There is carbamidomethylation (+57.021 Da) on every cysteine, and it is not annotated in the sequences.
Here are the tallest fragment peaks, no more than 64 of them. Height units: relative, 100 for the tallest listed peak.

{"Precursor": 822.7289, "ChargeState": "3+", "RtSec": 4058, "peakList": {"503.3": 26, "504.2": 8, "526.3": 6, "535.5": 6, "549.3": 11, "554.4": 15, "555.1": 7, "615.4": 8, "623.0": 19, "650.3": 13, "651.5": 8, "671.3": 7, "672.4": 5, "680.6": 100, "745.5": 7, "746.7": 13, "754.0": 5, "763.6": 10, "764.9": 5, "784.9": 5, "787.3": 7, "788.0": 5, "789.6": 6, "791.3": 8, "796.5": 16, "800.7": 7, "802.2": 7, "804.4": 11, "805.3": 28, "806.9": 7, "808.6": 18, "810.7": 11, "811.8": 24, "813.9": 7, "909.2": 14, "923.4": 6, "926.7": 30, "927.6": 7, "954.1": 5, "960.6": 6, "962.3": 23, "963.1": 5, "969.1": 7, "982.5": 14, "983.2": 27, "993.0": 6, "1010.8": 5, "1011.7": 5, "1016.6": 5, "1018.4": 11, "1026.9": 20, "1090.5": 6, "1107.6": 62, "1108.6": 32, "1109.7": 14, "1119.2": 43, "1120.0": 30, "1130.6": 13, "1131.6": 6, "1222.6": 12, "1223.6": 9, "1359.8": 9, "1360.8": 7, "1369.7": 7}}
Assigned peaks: y4 = 503.3 | y5 +F = 650.3 | y7 +CL = 923.4 | y9 +PS = 1107.6 | y9^2 = 554.4 | y10 +D = 1222.6 | y11 +F = 1369.7 | y12^2 +H = 754.0 | y13^2 +T = 804.4 | y15^2 +PF = 926.7 | y16^2 +A = 962.3 | y17^2 +E = 1026.9 | y19^2 +GK = 1119.2 | y19^3 = 746.7 | b6 = 615.4 | b9 +PFT = 960.6 | b10^2 +H = 549.3 | b11^2 +F = 623.0 | b12 +D = 1359.8 | b12^2 = 680.6 | b16^2 = 909.2 | b17^2 +F = 982.5 | b5-H2O = 526.3 | y6 or b14-H2O^2 = 763.6 | y4 13C = 504.2 | y9 13C = 1108.6 | y10 13C = 1223.6 | b12 13C = 1360.8
Suggested sequence: TKGKEAPFTHFDPSCLFPACR (prob. 0.99)
Modifications: only the fixed ones; Chemical formula: C110H164N30O31S2; Calculated mass: 2465.1620 Da; Precursor mass error: +1.2 ppm; Matched intensity: 60%; Bonds covered: 12 of 20; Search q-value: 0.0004; Protein: Carbonic anhydrase 3 (Ca3, P16015); Precursor neutral mass: 2465.165 Da; Order taken from the database: T1-K2, G3-K4, P7-F8, P13-S14, C15-L16, P18-R21

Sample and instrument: Material from Mus musculus was analysed. Proteins were cut into peptides with trypsin. Which instrument and fragmentation? LTQ Orbitrap Elite and CID. Fragments were measured at unit resolution, so match them within 0.5 m/z.